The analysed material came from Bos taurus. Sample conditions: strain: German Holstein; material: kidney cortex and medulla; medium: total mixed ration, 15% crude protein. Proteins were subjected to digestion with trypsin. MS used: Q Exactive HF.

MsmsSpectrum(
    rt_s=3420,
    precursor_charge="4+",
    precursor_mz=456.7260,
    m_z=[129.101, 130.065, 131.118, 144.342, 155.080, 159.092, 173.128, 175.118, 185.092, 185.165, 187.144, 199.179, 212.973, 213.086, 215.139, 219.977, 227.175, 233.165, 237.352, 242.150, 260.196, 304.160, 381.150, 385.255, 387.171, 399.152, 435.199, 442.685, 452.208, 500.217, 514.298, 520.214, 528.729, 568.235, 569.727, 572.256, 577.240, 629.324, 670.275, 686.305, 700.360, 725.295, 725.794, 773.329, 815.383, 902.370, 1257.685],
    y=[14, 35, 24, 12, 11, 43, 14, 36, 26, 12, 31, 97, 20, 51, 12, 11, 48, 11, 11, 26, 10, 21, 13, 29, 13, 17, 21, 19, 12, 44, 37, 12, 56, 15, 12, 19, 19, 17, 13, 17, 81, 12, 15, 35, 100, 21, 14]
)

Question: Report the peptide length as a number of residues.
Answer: It has 15 residues.

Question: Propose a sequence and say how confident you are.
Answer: LIIQWNGPESNHMER [secure, 99%]

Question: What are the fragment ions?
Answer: [(155.080, "int(GP)"), (159.092, "W immonium"), (175.118, "y1"), (199.179, "a2"), (227.175, "b2"), (242.150, "int(IQ)"), (304.160, "y2"), (387.171, "y6^2"), (435.199, "y3"), (442.685, "y7-H2O^2"), (500.217, "y8^2"), (520.214, "y9-NH3^2"), (528.729, "y9^2"), (572.256, "y4"), (577.240, "y10-NH3^2"), (670.275, "y11-NH3^2"), (686.305, "y5"), (773.329, "y6"), (902.370, "y7")]

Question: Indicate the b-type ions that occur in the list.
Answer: b2.

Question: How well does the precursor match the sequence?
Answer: The error is -1.9 ppm, given a calculated m/z of 456.7269.